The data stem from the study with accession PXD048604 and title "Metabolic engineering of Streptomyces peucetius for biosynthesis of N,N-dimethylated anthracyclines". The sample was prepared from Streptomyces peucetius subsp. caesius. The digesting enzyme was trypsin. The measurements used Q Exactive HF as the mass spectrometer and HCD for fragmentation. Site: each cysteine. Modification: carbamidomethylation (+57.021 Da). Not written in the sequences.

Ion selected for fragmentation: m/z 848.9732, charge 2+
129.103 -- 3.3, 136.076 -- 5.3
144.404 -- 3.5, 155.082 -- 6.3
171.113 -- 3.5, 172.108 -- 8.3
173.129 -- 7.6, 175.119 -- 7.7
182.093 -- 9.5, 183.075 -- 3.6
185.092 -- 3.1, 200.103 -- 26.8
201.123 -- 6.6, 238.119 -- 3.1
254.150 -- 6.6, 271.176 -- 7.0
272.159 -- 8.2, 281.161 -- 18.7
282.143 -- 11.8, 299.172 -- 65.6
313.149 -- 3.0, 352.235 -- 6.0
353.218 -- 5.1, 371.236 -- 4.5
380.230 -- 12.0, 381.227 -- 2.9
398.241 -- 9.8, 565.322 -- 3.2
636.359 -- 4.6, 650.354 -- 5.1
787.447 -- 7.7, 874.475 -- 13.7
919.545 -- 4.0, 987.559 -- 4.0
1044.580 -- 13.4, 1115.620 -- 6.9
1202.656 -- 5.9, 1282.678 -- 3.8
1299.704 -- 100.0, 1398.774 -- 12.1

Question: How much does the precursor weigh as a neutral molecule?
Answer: 1695.932 Da, from (m/z − 1.00728) × 2.

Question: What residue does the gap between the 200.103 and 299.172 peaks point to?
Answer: It works out to 99.069, which fits valine (V) (residue mass 99.068).

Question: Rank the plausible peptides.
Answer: {"QAVVPSAGLSGTAAQLAR": "secure, 99%"}

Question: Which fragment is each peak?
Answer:
1299.704: y14
299.172: b3
200.103: b2
281.161: b3-H2O
874.475: y9
1044.580: y11
1398.774: y15
380.230: b4-H2O
282.143: b3-NH3
398.241: b4
182.093: b2-H2O
172.108: a2
175.119: y1
787.447: y8
173.129: int(LS-CO)
271.176: a3
1115.620: y12
201.123: int(LS)
1202.656: y13
650.354: y14^2
987.559: y10
1282.678: y14-NH3
183.075: b2-NH3
171.113: int(AV)
185.092: int(PS)
313.149: int(PSAG)